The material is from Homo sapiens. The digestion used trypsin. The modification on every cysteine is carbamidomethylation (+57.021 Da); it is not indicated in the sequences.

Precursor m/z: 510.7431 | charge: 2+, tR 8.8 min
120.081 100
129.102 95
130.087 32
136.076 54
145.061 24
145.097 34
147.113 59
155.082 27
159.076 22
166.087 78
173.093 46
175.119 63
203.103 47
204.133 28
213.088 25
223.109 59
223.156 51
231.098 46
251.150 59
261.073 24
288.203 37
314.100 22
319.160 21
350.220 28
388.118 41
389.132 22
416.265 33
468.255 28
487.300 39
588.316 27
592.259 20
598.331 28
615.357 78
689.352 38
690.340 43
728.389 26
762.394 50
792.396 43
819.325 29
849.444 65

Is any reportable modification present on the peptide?
Affirmative: oxidation on M3.

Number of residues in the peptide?
The peptide has 8 residues.

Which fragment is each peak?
{"y1 +R": 175.119, "y2 +L": 288.203, "y3 +Q": 416.265, "y4 +A": 487.300, "y5 +Q": 615.357, "y6 +M(+15.99)": 762.394, "y5-NH3": 598.331, "b3-H2O": 388.118, "a2": 231.098}

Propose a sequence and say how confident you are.
EEM(+15.99)QAQLR 99%

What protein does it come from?
SUN domain-containing protein 2 (SUN2, Q9UH99), residues 479 to 486.